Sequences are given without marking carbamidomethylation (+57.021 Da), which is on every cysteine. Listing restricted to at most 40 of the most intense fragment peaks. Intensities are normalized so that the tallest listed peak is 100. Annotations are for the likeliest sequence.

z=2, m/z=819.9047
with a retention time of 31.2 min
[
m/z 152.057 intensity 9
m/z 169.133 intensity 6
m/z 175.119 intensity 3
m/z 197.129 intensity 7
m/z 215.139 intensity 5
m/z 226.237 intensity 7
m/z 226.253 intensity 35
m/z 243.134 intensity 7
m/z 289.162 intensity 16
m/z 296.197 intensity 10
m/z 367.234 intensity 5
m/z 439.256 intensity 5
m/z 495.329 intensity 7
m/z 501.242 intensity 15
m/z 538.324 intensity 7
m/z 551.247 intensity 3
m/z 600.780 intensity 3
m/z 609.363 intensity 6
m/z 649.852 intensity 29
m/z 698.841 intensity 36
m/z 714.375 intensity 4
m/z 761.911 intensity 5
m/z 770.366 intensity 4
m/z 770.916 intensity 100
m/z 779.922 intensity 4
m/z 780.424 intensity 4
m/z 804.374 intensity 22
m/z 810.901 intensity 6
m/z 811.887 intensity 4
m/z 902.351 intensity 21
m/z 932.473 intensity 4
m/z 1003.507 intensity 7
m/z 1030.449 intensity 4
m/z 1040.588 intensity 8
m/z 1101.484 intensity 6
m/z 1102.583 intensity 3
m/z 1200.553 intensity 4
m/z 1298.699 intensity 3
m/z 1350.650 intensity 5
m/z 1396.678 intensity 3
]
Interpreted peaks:
175.119	y1 +R
289.162	y2 +N
501.242	y4 +PD
902.351	y7 +PHS[+79.9663]
1030.449	y8 +K
1101.484	y9 +A
551.247	y9^2+
1200.553	y10 +V
600.780	y10^2+
1396.678	y12 +PV
698.841	y12^2+
243.134	b2 +LE
439.256	b4 +PV
538.324	b5 +V
609.363	b6 +A
1350.650	b12
804.374	y7-H3PO4
932.473	y8-H3PO4
1003.507	y9-H3PO4
1102.583	y10-H3PO4
1298.699	y12-H3PO4
649.852	y12-H3PO4^2+
714.375	y13-H3PO4^2+
1040.588	b10-H3PO4
215.139	a2
770.916	p-H3PO4^2+
810.901	p-H2O^2+
169.133	internal PV-CO
197.129	internal PV
296.197	internal PVV
367.234	internal PVVA
495.329	internal PVVAK
Suggested sequence: LEPVVAKPHS[+79.9663]PDNR (prob. 0.99)
Modifications: phosphorylation on S10; Theoretical neutral mass: 1637.7927 Da; Matched intensity: 84%; Bond coverage: 8 of 13

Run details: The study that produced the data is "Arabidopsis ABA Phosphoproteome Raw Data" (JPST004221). Species sampled: Arabidopsis thaliana. Sample details: strain: Col-0; genotype: wild type; material: root; treatment: abscisic acid (ABA); dose: 50 µM; time: 0 min; extract: phosphopeptide enrichment (HAMMOC). Protease for the digest: trypsin. Instrument: Q Exactive (fragmentation by HCD).